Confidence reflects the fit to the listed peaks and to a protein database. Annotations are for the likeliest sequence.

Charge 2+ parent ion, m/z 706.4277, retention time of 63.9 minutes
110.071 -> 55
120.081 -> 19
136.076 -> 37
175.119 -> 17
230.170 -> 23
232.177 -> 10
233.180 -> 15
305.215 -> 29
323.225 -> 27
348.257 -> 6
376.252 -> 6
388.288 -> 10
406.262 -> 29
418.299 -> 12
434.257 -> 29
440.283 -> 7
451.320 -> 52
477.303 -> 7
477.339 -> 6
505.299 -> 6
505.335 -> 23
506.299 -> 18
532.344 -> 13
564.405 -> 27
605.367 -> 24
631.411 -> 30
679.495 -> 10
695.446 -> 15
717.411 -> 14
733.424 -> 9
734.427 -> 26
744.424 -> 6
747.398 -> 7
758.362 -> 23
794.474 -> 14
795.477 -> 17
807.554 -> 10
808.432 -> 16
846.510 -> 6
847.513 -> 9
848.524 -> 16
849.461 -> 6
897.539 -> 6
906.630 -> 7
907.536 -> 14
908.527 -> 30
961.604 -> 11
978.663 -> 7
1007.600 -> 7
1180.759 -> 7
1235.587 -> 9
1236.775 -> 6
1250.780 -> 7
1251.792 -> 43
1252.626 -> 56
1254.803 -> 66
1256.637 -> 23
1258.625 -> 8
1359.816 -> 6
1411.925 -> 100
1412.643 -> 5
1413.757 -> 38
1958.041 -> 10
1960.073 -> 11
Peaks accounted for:
y1 +K[+304.2071]: 451.320
y2 +L: 564.405
y3 +M: 695.446
b1 +[+304.2071]-T: 406.262
b2 +V: 505.335
b4 +PD: 717.411
a2: 477.339
intact tag: 305.215
Possible peptides:
1. [+304.2071]-TVPDMLK[+304.2071], very likely
PTMs: a TMTpro tag on the N-terminus and a TMTpro tag on K7
Elemental formula: C51[13C]14H112N10[15N]4O17S
Precursor mass error: +0.5 ppm
Intensity explained: 16%
Bonds covered: 5 of 6
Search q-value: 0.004
Species: Rattus norvegicus
Measured neutral mass: 1410.841 Da

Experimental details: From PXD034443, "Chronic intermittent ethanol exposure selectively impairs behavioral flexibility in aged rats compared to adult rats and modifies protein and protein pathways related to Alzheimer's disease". Source organism: Rattus norvegicus. Sample details: material: hippocampus; time: aged (70 weeks old at start); tmt mix: ethanol gavage and water gavage rats; fraction: 8. Digested with trypsin. Instrument: Q Exactive HF.